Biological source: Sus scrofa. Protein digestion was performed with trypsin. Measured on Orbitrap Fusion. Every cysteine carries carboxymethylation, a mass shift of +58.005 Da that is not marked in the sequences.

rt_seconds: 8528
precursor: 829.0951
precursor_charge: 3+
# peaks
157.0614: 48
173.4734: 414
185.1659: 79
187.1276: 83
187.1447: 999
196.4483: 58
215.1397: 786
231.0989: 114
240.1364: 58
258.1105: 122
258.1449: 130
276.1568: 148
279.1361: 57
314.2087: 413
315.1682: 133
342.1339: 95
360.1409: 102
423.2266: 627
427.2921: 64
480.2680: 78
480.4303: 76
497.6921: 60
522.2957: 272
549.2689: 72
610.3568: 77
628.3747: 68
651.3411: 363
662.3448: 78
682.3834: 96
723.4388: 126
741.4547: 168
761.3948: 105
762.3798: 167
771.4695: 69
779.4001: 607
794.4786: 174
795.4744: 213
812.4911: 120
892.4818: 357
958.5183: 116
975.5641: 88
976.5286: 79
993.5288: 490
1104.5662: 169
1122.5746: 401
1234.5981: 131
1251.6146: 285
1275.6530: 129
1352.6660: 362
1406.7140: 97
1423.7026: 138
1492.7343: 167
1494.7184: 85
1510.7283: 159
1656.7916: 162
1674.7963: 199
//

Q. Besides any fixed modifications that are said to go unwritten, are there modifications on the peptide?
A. Nope.

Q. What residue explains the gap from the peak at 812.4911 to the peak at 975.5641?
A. Gap: 163.0730 | Match: tyrosine (Y) | Residue mass: 163.0633

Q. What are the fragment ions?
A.
a2	187.14
b2	215.14
internal TE	231.10
internal QE	258.11
y2-H2O	258.14
y2	276.16
b3	314.21
internal LSN	315.17
internal TEE-H2O	342.13
internal TEE	360.14
y3	423.23
b4	427.29
y4	522.30
b6-H2O	610.36
b6	628.37
y5	651.34
b7-H2O	723.44
b7	741.45
y6-H2O	761.39
y6	779.40
b8-H2O	794.48
b8	812.49
y7	892.48
b9	975.56
y8	993.53
y9-H2O	1104.57
y9	1122.57
y10-NH3	1234.60
y10	1251.61
y11	1352.67
y12	1423.70
y13	1510.73

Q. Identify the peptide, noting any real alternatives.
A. TLVLSNLAYSATEETLQEVFEK (99%)

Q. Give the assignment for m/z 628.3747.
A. At m/z 628.3747 the ion is b6, which denotes the first 6 residues (TLVLSN), charge 1+.

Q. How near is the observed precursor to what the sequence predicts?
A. A theoretical m/z of 829.0951 puts the error at 0.0 ppm.

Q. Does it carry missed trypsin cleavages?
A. No missed cleavages.